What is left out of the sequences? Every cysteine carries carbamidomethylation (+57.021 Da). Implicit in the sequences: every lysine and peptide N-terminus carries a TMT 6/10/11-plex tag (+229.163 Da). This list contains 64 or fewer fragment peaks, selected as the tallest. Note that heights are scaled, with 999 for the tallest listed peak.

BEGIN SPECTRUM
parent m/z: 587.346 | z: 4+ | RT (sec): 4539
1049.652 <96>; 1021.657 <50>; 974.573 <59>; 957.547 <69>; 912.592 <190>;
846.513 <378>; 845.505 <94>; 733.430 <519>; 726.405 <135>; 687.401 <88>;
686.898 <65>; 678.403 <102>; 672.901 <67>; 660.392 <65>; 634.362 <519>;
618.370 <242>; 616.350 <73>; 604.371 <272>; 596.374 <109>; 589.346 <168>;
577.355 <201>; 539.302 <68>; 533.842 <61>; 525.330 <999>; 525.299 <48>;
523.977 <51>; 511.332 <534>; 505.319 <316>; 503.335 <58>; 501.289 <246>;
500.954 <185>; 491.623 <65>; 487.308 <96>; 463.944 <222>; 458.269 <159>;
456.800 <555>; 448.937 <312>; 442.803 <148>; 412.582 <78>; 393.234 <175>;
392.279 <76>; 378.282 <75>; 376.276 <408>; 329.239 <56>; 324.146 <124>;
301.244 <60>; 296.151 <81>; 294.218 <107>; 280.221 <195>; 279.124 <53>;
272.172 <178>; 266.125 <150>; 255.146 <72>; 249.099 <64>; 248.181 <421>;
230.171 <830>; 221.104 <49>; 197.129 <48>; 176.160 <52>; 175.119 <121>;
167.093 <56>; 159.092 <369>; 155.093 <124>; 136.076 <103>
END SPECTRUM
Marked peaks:
m/z 376.28: y1 +K
m/z 505.32: y2 +E
m/z 634.36: y3 +E
m/z 733.43: y4 +V
m/z 846.51: y5 +L
m/z 974.57: y6 +Q
m/z 294.22: b1++ +K
m/z 392.28: b3++ +PV
m/z 912.59: b4 +E
m/z 456.80: b4++
m/z 1049.65: b5 +H
m/z 525.33: b5++
m/z 618.37: b6++ +W
m/z 412.58: b6+++
m/z 686.90: b7++ +H
m/z 458.27: b7+++
m/z 500.95: b8+++ +Q
m/z 487.31: y2-H2O
m/z 616.35: y3-H2O
m/z 957.55: y6-NH3
m/z 1021.66: a5
m/z 197.13: internal-PV
m/z 266.13: internal-HQ
m/z 296.15: internal-HW-CO
m/z 324.15: internal-HW
m/z 159.09: Imm-W
m/z 230.17: whole tag
m/z 501.29: b8+++ isotope
m/z 687.40: b7++ isotope
Peptide candidates: {"KPVEHWHQLVEEK": 0.99}
Calculated mass: 2345.3464 Da | Cleavages seen: 11 of 12 | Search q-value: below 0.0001 | Measured neutral mass: 2345.355 Da

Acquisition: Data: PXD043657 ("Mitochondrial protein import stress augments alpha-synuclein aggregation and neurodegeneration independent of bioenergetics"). The origin of the sample is Mus musculus. Sample conditions: material: spinal cord, Triton X-100 insoluble fraction; extract: 0.5% Triton X-100 insoluble fraction. The digest was prepared with trypsin. The instrument in this experiment was Orbitrap Fusion Lumos.